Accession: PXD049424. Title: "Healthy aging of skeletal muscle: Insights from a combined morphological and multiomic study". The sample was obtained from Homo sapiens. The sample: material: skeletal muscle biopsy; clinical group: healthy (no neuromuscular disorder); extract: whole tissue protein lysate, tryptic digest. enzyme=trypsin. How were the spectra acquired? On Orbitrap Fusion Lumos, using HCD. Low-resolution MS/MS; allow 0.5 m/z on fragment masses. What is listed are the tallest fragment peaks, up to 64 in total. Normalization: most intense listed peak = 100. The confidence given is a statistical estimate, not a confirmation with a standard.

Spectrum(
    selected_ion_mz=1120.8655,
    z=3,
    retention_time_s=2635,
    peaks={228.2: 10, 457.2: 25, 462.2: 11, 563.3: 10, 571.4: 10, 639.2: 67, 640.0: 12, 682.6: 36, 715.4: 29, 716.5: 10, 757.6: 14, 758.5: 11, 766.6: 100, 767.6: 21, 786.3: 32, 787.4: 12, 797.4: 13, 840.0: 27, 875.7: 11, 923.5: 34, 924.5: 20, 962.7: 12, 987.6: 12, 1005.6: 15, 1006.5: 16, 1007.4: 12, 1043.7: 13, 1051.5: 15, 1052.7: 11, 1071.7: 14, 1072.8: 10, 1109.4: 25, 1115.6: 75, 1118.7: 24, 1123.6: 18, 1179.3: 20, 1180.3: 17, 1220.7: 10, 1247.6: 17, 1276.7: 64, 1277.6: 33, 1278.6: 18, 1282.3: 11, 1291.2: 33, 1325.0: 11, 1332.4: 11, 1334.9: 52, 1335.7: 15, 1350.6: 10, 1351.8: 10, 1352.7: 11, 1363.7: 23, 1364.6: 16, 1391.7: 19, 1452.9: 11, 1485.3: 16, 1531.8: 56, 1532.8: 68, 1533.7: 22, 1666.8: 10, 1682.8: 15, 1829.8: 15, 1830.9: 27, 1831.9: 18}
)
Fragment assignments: 457.2 y4; 571.4 y5 +N; 715.4 y7 +GS; 786.3 y8 +A; 923.5 y9 +H; 1051.5 y10 +Q; 1276.7 y12 +PK; 639.2 y12^2; 1363.7 y13 +S; 682.6 y13^2; 1531.8 y15 +PA; 766.6 y15^2; 840.0 y16^2 +F; 875.7 y17^2 +A; 962.7 y19^2 +SS; 1006.5 y20^2 +S; 1071.7 y21^2 +M; 1247.6 y24^2 +HIT; 1005.6 b10; 1118.7 b11 +I; 1350.6 b13 +TM; 1682.8 b17; 1829.8 b18 +F; 1452.9 b29^2; 563.3 b6-H2O; 797.4 b16-H2O^2; 462.2 b5-H2O or y9^2; 716.5 y7 13C; 787.4 y8 13C; 924.5 y9 13C; 1052.7 y10 13C; 1277.6 y12 13C; 1364.6 y13 13C
Candidate peptides:
  FSASSTLSSHITMSSSAFPASPKQHAGSNPGQR (90%)
Modifications: none | Mass error: -6.1 ppm | Backbone bonds with an ion: 17 of 32 | Protein match: Myotilin (MYOT, Q9UBF9) | Location: 52-84